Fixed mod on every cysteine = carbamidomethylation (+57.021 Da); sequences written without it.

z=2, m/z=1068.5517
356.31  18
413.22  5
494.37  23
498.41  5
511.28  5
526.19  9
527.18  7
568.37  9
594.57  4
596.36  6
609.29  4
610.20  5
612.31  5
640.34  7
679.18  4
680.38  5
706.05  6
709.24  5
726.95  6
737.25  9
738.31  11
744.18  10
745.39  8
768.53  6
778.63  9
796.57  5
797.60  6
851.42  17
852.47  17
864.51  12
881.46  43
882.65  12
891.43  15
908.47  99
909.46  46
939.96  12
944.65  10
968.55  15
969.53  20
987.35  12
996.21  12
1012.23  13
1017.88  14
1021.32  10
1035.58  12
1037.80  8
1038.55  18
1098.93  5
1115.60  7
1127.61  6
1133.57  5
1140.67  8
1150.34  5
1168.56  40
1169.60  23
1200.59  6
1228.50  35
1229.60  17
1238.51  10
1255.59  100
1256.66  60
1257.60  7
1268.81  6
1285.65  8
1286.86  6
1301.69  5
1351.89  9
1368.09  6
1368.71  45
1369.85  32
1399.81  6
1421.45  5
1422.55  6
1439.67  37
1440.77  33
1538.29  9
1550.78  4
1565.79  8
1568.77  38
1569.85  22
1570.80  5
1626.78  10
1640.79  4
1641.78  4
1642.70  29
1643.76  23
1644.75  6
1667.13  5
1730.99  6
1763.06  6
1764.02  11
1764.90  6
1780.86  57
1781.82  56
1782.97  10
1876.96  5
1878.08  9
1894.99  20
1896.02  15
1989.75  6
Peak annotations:
* 494.37 = y4
* 609.29 = y5 +D
* 737.25 = y6 +Q
* 851.42 = y7 +N
* 908.47 = y8 +G
* 1168.56 = y10 +LF
* 1255.59 = y11 +S
* 1368.71 = y12 +L
* 1439.67 = y13 +A
* 1568.77 = y14 +E
* 1780.86 = y16 +PD
* 1894.99 = y17 +N
* 1012.23 = y18(2+) +K
* 356.31 = b3 +LKN
* 568.37 = b5 +PD
* 881.46 = b8 +EAL
* 968.55 = b9 +S
* 1228.50 = b11 +LF
* 1285.65 = b12 +G
* 1399.81 = b13 +N
* 1642.70 = b15 +QD
* 1038.55 = y9-NH3
* 1238.51 = y11-NH3
* 1550.78 = y14-H2O
* 679.18 = b6-H2O
* 680.38 = b6-NH3
* 864.51 = b8-NH3
* 1200.59 = a11
* 891.43 = y8-NH3 or y16(2+)
* 882.65 = b8 isotope
* 909.46 = y8 isotope
* 1169.60 = y10 isotope
* 1229.60 = b11 isotope
* 1256.66 = y11 isotope
* 1369.85 = y12 isotope
* 1440.77 = y13 isotope
* 1569.85 = y14 isotope
* 1643.76 = b15 isotope
* 1781.82 = y16 isotope
* 1896.02 = y17 isotope
Interpretation: LKNPDEALSLFGNQDSFLK
Chance of being right: 0.98
Elemental formula: C96H150N24O31
Calculated mass: 2135.0899 Da
Precursor error: -0.5 ppm
Explained intensity: 70%
Bond coverage: 13 of 18
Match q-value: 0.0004
Protein's organism: Bacillus subtilis
Neutral mass: 2135.089 Da
Stretches of unproven order: P4-D5, L10-F11, S16-K19

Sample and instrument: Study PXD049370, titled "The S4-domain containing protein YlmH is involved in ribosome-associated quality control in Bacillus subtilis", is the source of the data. The sample was prepared from Bacillus subtilis subsp. subtilis str. 168. Sample details: strain: 168; material: cells; medium: LB; extract: anti-FLAG affinity pull-down, in-gel tryptic digest. The enzyme used for digestion was trypsin. Note that the instrument was Q Exactive Plus. Low-resolution MS/MS; allow 0.5 m/z on fragment masses.